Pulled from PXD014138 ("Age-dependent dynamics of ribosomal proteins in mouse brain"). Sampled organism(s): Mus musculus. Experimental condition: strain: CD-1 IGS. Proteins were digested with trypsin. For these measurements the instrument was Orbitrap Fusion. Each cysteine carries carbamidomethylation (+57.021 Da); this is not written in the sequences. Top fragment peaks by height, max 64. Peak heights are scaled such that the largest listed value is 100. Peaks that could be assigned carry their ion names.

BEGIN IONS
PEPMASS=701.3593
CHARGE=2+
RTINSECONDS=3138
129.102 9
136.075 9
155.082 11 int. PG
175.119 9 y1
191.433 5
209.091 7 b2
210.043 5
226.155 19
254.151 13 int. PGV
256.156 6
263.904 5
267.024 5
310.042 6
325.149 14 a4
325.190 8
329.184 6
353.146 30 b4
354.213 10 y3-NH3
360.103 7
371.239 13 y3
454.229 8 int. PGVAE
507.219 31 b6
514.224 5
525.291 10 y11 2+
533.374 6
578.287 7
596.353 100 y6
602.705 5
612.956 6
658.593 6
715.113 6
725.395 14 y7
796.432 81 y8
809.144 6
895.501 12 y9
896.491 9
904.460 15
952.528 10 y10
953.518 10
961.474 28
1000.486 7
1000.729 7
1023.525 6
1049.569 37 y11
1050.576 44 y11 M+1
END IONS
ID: [-17.0265]-QPGSPGVAEPGAPVR [99%]
Mods: cyclisation to pyroglutamate on the N-terminus | Elemental formula: C61H96N18O20 | Calculated mass: 1400.7048 Da | Precursor error: -0.6 ppm | Species: Mus musculus | Precursor neutral mass: 1400.704 Da